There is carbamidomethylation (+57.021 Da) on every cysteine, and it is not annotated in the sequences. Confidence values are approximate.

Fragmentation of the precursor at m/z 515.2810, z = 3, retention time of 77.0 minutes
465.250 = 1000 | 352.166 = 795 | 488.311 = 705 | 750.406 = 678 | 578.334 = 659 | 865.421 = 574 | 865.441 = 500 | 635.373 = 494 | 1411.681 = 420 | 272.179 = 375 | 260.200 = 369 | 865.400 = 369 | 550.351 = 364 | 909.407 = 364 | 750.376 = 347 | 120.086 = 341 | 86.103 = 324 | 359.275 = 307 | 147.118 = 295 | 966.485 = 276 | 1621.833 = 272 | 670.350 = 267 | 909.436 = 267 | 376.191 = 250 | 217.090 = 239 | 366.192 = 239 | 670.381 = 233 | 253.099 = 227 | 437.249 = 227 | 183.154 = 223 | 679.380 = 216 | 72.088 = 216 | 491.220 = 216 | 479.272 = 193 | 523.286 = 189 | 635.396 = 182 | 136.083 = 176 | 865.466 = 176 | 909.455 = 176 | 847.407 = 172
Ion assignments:
m/z 147.118: y1
m/z 260.200: y2
m/z 359.275: y3
m/z 488.311: y4
m/z 635.373: y5
m/z 750.406: y6
m/z 865.421: y7
m/z 966.485: y8
m/z 352.166: b3
m/z 465.250: b4
m/z 578.334: b5
m/z 679.380: b6
m/z 909.436: b8
m/z 437.249: a4
m/z 253.099: internal DH
m/z 376.191: internal FEV
m/z 479.272: internal DHLL
m/z 491.220: internal DFEV
First choice: VDHLLTDDFEVIK - almost certain
PTMs: none; Formula: C70H110N16O23; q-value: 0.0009; Neutral mass: 1542.821 Da; Residues whose order the peaks leave open: V1-H3

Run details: The sample was taken from Amphibalanus amphitrite. Gummy glue peeled from barnacle baseplates; pressure-cycling extraction with various solvents, reduction/alkylation, pressure-assisted LysC then trypsin digestion, SPE desalting; C18 reversed-phase nanoLC-MS/MS on TripleTOF 5600+ with 140 min gradient. Experimental condition: material: adhesive (gummy glue). The peptides come from proteins digested with trypsin. The spectra were recorded on TripleTOF 5600.